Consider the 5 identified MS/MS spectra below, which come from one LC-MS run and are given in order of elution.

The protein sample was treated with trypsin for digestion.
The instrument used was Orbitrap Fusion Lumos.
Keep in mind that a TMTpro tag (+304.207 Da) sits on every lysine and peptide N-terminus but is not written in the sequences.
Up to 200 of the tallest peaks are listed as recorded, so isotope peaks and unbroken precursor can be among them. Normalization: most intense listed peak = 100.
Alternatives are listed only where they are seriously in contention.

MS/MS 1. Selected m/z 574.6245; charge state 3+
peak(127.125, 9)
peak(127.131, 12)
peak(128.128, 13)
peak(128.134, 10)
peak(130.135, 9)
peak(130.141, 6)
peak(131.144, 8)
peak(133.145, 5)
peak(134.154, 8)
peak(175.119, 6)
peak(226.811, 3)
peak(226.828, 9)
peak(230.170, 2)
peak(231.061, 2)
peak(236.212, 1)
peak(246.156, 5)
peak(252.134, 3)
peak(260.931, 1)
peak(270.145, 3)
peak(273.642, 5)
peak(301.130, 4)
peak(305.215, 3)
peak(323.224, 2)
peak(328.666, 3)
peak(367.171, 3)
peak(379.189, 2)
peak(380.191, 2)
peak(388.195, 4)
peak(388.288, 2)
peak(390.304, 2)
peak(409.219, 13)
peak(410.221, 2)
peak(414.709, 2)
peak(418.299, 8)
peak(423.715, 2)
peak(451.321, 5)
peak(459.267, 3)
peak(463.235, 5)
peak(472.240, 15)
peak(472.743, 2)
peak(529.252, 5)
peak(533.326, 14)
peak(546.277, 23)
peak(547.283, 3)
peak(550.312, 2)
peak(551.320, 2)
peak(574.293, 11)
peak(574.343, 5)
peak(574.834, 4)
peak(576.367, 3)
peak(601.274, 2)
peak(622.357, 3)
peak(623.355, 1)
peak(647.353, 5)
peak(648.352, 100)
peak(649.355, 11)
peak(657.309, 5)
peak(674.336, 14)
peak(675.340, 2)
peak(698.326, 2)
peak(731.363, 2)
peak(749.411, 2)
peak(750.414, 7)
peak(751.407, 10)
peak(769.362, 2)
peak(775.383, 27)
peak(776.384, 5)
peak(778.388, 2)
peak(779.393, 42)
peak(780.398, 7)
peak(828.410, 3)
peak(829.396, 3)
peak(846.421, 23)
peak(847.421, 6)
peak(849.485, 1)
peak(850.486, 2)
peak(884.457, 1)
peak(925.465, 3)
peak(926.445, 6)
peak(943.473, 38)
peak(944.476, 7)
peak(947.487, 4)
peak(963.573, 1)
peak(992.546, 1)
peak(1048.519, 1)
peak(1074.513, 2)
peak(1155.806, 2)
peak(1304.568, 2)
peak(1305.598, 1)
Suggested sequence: LDDMPATQHYAR [99%]
PTMs: only the fixed ones | Monoisotopic mass: 1720.8527 Da | Precursor mass error: -0.6 ppm | Intensity explained: 83% | Bonds covered: 11 of 11 | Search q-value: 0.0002
Matched peaks: reporter (127.13) | reporter (127.13) | reporter (128.13) | reporter (128.13) | reporter (130.14) | reporter (130.14) | reporter (131.14) | reporter (133.15) | reporter (134.15) | y1 (175.12) | int. DD (231.06) | y2 (246.16) | int. PAT-H2O (252.13) | int. PAT (270.15) | y4++ (273.64) | int. HY (301.13) | tag ion (305.22) | int. TQH (367.17) | y6-H2O++ (379.19) | y6++ (388.20) | a1 (390.30) | y3 (409.22) | y3 M+1 (410.22) | y7-H2O++ (414.71) | b1 (418.30) | y7++ (423.72) | y8-H2O++ (463.24) | y8++ (472.24) | y8++ M+1 (472.74) | y4-NH3 (529.25) | b2 (533.33) | y4 (546.28) | y4 M+1 (547.28) | b3 (648.35) | b3 M+1 (649.36) | y5-NH3 (657.31) | y5 (674.34) | y5 M+1 (675.34) | int. PATQHY (698.33) | y6 (775.38) | y6 M+1 (776.38) | b4 (779.39) | b4 M+1 (780.40) | y7-H2O (828.41) | y7-NH3 (829.40) | y7 (846.42) | y7 M+1 (847.42) | y8-H2O (925.47) | y8-NH3 (926.45) | y8 (943.47) | y8 M+1 (944.48) | b6 (947.49) | y9 (1074.51) | y11 (1304.57)

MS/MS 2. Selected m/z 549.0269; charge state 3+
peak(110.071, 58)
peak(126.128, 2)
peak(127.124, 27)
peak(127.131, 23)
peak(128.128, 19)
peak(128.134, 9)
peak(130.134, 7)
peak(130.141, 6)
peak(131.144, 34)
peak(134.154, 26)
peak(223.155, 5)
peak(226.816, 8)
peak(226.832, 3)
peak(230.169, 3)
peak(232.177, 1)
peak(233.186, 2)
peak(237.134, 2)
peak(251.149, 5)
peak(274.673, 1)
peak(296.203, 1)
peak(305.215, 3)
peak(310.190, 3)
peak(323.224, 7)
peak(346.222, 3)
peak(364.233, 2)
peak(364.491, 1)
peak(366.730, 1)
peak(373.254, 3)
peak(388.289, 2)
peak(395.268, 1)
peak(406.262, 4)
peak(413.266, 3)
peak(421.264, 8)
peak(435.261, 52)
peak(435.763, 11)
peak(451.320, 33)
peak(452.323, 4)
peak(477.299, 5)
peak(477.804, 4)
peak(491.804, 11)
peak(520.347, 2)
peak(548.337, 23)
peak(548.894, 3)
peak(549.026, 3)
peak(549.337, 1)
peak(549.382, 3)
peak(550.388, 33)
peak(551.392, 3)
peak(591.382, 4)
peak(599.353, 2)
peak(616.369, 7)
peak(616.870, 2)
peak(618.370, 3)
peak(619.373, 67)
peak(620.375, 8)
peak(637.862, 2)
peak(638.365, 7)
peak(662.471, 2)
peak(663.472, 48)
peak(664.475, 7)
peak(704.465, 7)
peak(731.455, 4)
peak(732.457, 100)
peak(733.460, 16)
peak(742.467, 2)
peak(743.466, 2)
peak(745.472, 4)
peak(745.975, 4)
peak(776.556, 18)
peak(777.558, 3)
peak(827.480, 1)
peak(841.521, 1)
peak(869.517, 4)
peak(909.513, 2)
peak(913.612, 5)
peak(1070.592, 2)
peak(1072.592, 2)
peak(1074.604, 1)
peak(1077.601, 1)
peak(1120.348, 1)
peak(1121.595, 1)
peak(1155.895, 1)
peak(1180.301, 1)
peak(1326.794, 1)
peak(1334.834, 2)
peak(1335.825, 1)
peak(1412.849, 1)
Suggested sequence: TAAALHILVK [99%]
PTMs: only the fixed ones | Monoisotopic mass: 1644.0584 Da | Precursor mass error: +0.3 ppm | Intensity explained: 78% | Bonds covered: 7 of 9 | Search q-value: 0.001
Matched peaks: immonium H (110.07) | reporter (126.13) | reporter (127.12) | reporter (127.13) | reporter (128.13) | reporter (128.13) | reporter (130.13) | reporter (130.14) | reporter (131.14) | reporter (134.15) | int. LH-CO (223.16) | int. LH (251.15) | tag ion (305.22) | int. LHI (364.23) | b1 (406.26) | b6++ (435.26) | b6++ M+1 (435.76) | y1 (451.32) | y1 M+1 (452.32) | b2 (477.30) | b7++ (491.80) | a3 (520.35) | precursor+++ (549.03) | a4 (591.38) | b4 (619.37) | b4 M+1 (620.38) | y3 (663.47) | y3 M+1 (664.48) | a5 (704.47) | b5 (732.46) | b5 M+1 (733.46) | y4 (776.56) | y4 M+1 (777.56) | a6 (841.52) | b6 (869.52) | y5 (913.61)

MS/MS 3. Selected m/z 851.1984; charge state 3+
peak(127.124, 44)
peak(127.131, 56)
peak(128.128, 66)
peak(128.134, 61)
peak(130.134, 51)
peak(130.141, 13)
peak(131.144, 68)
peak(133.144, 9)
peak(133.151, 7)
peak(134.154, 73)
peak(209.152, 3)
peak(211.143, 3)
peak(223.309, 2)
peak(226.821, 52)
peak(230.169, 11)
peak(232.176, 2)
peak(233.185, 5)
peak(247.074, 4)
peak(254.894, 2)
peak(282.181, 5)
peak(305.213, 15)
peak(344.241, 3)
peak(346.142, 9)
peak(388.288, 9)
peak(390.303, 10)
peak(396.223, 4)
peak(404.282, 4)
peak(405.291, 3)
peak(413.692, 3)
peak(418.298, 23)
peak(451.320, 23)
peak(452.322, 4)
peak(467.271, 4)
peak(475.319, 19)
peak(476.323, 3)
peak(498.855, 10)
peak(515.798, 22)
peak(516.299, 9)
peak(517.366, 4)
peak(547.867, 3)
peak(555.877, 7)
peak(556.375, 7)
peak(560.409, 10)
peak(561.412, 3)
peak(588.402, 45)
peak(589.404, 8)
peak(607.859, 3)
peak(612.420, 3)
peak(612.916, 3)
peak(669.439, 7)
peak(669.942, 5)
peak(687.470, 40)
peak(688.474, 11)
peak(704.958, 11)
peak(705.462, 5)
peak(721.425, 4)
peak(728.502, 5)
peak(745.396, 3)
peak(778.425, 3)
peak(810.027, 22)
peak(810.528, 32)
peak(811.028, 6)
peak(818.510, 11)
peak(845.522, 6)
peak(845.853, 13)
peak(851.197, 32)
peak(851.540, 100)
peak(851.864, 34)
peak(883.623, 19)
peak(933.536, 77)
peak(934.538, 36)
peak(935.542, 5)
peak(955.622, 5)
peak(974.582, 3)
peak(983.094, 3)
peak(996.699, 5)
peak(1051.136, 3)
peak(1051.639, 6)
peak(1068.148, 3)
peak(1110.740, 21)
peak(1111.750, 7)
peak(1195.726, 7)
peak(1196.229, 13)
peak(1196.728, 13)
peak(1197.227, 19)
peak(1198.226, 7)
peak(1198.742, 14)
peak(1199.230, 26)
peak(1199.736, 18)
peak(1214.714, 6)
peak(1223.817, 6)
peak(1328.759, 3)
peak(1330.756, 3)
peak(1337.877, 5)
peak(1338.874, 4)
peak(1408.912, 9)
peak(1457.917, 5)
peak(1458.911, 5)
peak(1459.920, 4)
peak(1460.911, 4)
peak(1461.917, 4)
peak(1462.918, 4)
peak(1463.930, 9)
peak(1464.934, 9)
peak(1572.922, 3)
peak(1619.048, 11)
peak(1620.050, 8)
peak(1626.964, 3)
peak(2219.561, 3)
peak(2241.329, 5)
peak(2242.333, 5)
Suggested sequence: LGIVMDPIANINIKK [99%]
PTMs: only the fixed ones | Monoisotopic mass: 2550.5753 Da | Precursor mass error: -0.8 ppm | Intensity explained: 69% | Bonds covered: 13 of 14 | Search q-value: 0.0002
Matched peaks: reporter (127.12) | reporter (127.13) | reporter (128.13) | reporter (128.13) | reporter (130.13) | reporter (130.14) | reporter (131.14) | reporter (133.14) | reporter (133.15) | reporter (134.15) | int. PI (211.14) | int. MD (247.07) | int. PIA (282.18) | tag ion (305.21) | int. VMD (346.14) | a1 (390.30) | int. PIAN (396.22) | b1 (418.30) | y1 (451.32) | y1 M+1 (452.32) | b2 (475.32) | b2 M+1 (476.32) | y3++ (498.86) | y4++ (555.88) | y4++ M+1 (556.38) | a3 (560.41) | a3 M+1 (561.41) | b3 (588.40) | b3 M+1 (589.40) | y5++ (612.42) | y5++ M+1 (612.92) | y6++ (669.44) | y6++ M+1 (669.94) | b4 (687.47) | b4 M+1 (688.47) | y7++ (704.96) | y7++ M+1 (705.46) | y9++ (810.03) | y9++ M+1 (810.53) | y9++ M+2 (811.03) | b5 (818.51) | precursor-NH3+++ (845.52) | precursor-NH3+++ M+1 (845.85) | precursor+++ (851.20) | y2 (883.62) | b6 (933.54) | b6 M+1 (934.54) | b6 M+2 (935.54) | y3 (996.70) | b14++ (1051.14) | b14++ M+1 (1051.64) | y4 (1110.74) | y4 M+1 (1111.75) | b9 (1214.71) | b10 (1328.76) | y6 (1337.88) | y6 M+1 (1338.87) | y7 (1408.91) | y9 (1619.05) | y9 M+1 (1620.05)

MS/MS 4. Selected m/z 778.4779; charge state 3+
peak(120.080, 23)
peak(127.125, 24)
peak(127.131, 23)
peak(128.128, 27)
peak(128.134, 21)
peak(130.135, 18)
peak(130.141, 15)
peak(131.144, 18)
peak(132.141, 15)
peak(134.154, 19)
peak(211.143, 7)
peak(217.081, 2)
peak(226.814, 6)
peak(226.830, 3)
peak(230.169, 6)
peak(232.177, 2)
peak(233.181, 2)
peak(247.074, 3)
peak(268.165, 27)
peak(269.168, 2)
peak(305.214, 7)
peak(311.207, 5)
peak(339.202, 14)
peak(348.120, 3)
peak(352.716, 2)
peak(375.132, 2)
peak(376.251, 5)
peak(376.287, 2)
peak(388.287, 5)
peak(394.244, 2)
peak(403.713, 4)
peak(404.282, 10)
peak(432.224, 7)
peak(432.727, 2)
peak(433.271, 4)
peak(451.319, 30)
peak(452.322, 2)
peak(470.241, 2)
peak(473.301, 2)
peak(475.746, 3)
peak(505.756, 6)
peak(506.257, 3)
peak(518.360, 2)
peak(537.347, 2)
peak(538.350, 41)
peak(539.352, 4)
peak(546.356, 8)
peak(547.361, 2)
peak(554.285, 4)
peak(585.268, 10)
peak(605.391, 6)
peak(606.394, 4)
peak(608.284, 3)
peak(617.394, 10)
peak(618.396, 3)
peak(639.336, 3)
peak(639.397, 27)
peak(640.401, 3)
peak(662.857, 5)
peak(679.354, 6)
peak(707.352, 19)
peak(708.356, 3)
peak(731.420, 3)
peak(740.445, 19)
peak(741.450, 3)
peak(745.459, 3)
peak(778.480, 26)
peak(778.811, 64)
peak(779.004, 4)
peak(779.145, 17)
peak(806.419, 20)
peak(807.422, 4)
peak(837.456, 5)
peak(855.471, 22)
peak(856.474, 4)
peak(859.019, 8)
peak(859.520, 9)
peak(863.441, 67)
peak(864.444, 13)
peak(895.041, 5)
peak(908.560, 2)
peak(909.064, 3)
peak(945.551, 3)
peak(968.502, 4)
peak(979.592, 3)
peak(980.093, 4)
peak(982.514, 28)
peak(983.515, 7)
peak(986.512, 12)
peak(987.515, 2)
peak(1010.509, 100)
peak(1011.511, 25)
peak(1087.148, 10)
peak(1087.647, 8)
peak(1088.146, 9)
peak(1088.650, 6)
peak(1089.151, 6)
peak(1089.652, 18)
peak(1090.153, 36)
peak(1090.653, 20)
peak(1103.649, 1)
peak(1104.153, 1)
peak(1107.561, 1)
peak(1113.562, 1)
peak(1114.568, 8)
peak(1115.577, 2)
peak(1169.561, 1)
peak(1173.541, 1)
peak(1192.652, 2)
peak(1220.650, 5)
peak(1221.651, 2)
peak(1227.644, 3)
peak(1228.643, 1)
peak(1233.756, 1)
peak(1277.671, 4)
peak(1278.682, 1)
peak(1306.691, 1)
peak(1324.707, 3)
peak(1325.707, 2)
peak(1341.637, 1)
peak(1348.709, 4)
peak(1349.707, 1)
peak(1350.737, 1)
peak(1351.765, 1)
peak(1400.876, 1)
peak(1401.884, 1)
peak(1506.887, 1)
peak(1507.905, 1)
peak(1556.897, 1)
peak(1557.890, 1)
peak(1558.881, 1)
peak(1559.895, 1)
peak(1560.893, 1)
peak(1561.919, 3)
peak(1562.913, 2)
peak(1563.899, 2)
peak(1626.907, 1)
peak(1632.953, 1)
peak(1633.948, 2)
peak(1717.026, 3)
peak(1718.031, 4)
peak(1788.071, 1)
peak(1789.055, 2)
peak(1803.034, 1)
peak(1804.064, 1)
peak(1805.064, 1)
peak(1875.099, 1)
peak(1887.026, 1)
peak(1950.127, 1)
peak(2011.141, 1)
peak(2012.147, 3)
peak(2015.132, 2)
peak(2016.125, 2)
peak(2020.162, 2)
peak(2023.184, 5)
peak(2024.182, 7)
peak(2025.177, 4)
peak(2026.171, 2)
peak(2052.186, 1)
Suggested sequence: AGIAPIKETLAAAIVMR [90%]
PTMs: only the fixed ones | Monoisotopic mass: 2332.4162 Da | Precursor mass error: -1.8 ppm | Intensity explained: 30% | Bonds covered: 9 of 16 | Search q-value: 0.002
Matched peaks: reporter (127.13) | reporter (127.13) | reporter (128.13) | reporter (128.13) | reporter (130.14) | reporter (130.14) | reporter (131.14) | reporter (132.14) | reporter (134.15) | tag ion (305.21) | b1 (376.25) | b2 (433.27) | a3 (518.36) | b3 (546.36) | b3 M+1 (547.36) | b4 (617.39) | b4 M+1 (618.40) | y7 (731.42) | b9++ (745.46) | precursor+++ (778.48) | precursor+++ M+1 (778.81) | precursor+++ M+2 (779.15) | y13++ (859.02) | y13++ M+1 (859.52) | b13++ (908.56) | b13++ M+1 (909.06) | y9 (945.55) | y16++ (979.59) | y16++ M+1 (980.09) | y11 (1506.89) | y13 (1717.03) | y13 M+1 (1718.03) | y14 (1788.07)

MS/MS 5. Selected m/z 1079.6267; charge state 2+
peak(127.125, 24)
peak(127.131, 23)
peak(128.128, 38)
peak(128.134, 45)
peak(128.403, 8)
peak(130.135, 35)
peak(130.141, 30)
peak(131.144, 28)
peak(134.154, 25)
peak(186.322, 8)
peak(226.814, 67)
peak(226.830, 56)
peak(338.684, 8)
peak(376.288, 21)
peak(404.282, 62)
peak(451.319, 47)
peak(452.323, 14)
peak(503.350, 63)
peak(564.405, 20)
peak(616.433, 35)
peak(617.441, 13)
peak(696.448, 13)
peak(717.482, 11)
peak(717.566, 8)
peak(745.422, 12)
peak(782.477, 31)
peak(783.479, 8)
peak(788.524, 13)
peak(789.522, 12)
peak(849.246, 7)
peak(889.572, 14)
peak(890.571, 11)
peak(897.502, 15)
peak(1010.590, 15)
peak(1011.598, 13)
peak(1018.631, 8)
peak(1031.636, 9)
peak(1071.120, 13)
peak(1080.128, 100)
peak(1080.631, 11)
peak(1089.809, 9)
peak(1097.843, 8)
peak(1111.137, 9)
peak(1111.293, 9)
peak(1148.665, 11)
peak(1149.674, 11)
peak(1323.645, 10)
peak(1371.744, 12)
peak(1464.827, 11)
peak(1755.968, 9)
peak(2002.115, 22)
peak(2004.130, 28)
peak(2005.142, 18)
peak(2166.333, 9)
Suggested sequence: VVITATQMLDSMIK [99%]
PTMs: only the fixed ones | Monoisotopic mass: 2157.2398 Da | Precursor mass error: -0.5 ppm | Intensity explained: 60% | Bonds covered: 11 of 13 | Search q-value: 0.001
Matched peaks: reporter (127.13) | reporter (127.13) | reporter (128.13) | reporter (128.13) | reporter (130.14) | reporter (130.14) | reporter (131.14) | reporter (134.15) | a1 (376.29) | b1 (404.28) | y1 (451.32) | y1 M+1 (452.32) | b2 (503.35) | y2 (564.41) | b3 (616.43) | b3 M+1 (617.44) | b4 (717.48) | y4 (782.48) | y4 M+1 (783.48) | b5 (788.52) | b5 M+1 (789.52) | b6 (889.57) | b6 M+1 (890.57) | y5 (897.50) | y6 (1010.59) | y6 M+1 (1011.60) | precursor-NH3++ (1071.12) | b8 (1148.67) | b8 M+1 (1149.67)